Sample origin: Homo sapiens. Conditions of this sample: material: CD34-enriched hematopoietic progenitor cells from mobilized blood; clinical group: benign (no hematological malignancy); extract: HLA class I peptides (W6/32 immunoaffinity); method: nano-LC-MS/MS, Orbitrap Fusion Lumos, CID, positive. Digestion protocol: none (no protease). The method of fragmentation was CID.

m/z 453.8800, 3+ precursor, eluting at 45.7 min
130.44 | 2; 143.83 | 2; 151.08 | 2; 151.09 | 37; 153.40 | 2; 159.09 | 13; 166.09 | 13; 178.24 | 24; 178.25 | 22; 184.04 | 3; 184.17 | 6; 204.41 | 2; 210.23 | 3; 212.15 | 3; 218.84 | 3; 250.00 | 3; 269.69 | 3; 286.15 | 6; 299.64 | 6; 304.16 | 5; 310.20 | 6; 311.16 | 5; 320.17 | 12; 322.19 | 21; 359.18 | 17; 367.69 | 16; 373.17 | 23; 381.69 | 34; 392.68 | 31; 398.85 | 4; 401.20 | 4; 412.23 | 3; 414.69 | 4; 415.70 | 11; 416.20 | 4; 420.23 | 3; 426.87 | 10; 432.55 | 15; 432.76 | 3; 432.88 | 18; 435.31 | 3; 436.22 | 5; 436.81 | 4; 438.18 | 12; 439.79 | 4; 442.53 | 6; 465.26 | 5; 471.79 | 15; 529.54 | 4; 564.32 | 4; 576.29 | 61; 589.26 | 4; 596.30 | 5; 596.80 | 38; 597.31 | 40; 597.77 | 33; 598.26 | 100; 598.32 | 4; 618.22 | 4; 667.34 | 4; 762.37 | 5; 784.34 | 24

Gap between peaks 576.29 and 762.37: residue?
Observed difference: 186.08. Matching residue: tryptophan (W). Residue mass: 186.08.

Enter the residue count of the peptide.
9 amino acid residues.

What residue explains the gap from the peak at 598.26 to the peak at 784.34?
The observed gap, 186.08, agrees with the residue mass of tryptophan (W), 186.08.

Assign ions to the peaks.
166.09,y1
322.19,y2
598.26,y4
299.64,y4^2
784.34,y5
392.68,y5^2
320.17,b2
576.29,b4
762.37,b5
381.69,b5^2
597.77,b8^2
373.17,b5-NH3^2
589.26,b8-NH3^2
420.23,a3
432.55,precursor-CH4SO^3
286.15,ER internal
159.09,imm. W
432.88,precursor-CH4SO^3+i

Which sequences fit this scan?
RYQQWM[+15.9949]ERF (confident)

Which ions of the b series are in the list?
b2, b4, b5 and b8.

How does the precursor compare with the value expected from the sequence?
m/z calculated: 453.8803. Resulting error: -0.6 ppm.

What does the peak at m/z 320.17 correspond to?
mz=320.17; ion=b2; description=the first 2 residues (RY), charge 1+

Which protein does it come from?
Zinc phosphodiesterase ELAC protein 2 (ELAC2, Q9BQ52), residues 353 to 361.